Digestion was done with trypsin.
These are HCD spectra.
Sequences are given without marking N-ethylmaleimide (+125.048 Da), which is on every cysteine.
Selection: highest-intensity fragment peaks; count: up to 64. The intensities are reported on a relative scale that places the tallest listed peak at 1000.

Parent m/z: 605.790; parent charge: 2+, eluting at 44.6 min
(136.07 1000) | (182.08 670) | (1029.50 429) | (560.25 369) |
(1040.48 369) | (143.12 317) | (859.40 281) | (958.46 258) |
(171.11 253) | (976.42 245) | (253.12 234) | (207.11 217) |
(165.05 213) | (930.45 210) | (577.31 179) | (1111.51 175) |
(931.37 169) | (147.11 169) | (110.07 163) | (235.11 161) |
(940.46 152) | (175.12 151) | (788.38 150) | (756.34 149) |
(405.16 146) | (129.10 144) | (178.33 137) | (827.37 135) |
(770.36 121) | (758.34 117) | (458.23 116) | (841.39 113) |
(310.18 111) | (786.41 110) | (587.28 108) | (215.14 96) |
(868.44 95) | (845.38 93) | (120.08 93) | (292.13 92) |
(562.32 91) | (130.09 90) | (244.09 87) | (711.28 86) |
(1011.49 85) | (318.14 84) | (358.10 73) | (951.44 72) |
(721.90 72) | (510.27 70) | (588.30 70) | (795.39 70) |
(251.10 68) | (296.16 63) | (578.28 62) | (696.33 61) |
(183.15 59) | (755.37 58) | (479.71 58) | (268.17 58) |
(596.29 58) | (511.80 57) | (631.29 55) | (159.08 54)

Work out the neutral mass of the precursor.
Mass (neutral) 1209.565 Da, computed as (m/z − 1.00728) × 2.

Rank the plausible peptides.
VAYDAHTSLAY
Match probability: 0.99

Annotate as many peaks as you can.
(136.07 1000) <Y immonium> | (182.08 670) <y1> | (1029.50 429) <b10> | (560.25 369) <?> |
(1040.48 369) <y9> | (143.12 317) <a2> | (859.40 281) <y8-18> | (958.46 258) <b9> |
(171.11 253) <b2> | (976.42 245) <?> | (253.12 234) <y2> | (207.11 217) <?> |
(165.05 213) <?> | (930.45 210) <?> | (577.31 179) <?> | (1111.51 175) <y10> |
(931.37 169) <?> | (147.11 169) <?> | (110.07 163) <H immonium> | (235.11 161) <y2-18> |
(940.46 152) <b9-18> | (175.12 151) <?> | (788.38 150) <?> | (756.34 149) <?> |
(405.16 146) <?> | (129.10 144) <?> | (178.33 137) <?> | (827.37 135) <b8-18> |
(770.36 121) <?> | (758.34 117) <b7> | (458.23 116) <?> | (841.39 113) <?> |
(310.18 111) <?> | (786.41 110) <?> | (587.28 108) <?> | (215.14 96) <?> |
(868.44 95) <?> | (845.38 93) <b8> | (120.08 93) <?> | (292.13 92) <?> |
(562.32 91) <?> | (130.09 90) <?> | (244.09 87) <?> | (711.28 86) <?> |
(1011.49 85) <b10-18> | (318.14 84) <?> | (358.10 73) <?> | (951.44 72) <?> |
(721.90 72) <?> | (510.27 70) <?> | (588.30 70) <?> | (795.39 70) <?> |
(251.10 68) <?> | (296.16 63) <?> | (578.28 62) <?> | (696.33 61) <?> |
(183.15 59) <?> | (755.37 58) <?> | (479.71 58) <?> | (268.17 58) <?> |
(596.29 58) <?> | (511.80 57) <?> | (631.29 55) <?> | (159.08 54) <?>

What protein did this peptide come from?
BY PROTMAP: gi|472582658|gb|EMS20336.1| 3-methyl-2-oxobutanoate hydroxymethyltransferase [Rhodosporidium toruloides NP11] gi|647399021|emb|CDR43385.1| RHTO0S08e01156g1_1 [Rhodosporidium toruloides] (FGENESH: predicted gene_5.303, A0A0K3CEB1, Rhodotorula toruloides), residues 115 to 125; it is shared, with other genes numbering 1.

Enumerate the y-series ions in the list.
y1, y2, y9 and y10.